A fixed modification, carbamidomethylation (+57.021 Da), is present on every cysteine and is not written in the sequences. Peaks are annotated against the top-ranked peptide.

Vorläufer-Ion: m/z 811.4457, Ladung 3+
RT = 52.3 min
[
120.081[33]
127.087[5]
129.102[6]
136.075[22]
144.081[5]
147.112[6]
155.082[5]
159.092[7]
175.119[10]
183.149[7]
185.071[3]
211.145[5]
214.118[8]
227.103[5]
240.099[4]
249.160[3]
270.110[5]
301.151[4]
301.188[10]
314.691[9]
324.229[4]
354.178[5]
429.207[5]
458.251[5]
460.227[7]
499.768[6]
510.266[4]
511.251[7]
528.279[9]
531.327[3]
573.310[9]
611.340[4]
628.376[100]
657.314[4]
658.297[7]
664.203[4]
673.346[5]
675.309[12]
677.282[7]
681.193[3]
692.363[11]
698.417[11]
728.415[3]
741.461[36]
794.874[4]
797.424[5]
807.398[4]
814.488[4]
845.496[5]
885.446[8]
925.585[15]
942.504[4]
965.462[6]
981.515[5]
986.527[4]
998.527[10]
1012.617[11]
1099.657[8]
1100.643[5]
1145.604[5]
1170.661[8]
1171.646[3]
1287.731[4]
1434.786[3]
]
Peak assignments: {"628.38": "y6", "741.46": "y7", "120.08": "imm. F", "925.59": "y9", "675.31": "b7", "1012.62": "y10", "998.53": "b10", "175.12": "y1", "528.28": "b6", "314.69": "y6^2", "1099.66": "y11", "214.12": "b2", "885.45": "b9", "183.15": "internal PI-CO", "658.30": "b7-NH3", "511.25": "b6-NH3", "429.21": "b5", "1145.60": "b11", "211.15": "internal PI", "981.52": "b10-NH3", "354.18": "b4-H2O", "657.31": "b7-H2O", "1287.73": "y13", "510.27": "b6-H2O", "301.15": "b3", "324.23": "internal PII", "611.34": "y6-NH3", "1434.79": "y14", "531.33": "y5"}
Suggested sequence: VNSAGVM[Oxidation]PIIFSTSSLALPATLAR
Certainty: firm, 99%
Mods: oxidation on M7
Molecular formula: C108H182N28O33S
Theoretical neutral mass: 2431.3145 Da
Explained intensity: 62%
Backbone bonds with an ion: 15 of 23
Precursor neutral mass: 2431.315 Da
Order not fixed by the main ion series: V1-N2, A4-G5, P8-I9, S12-T13, L16-A17, A20-A23

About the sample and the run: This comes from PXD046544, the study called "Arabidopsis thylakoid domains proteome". Derived from Arabidopsis thaliana. Experimental condition: strain: Col-0; genotype: wild type; material: thylakoid grana fraction. The peptides come from proteins digested with trypsin. Instrument = Q Exactive; fragmentation = HCD.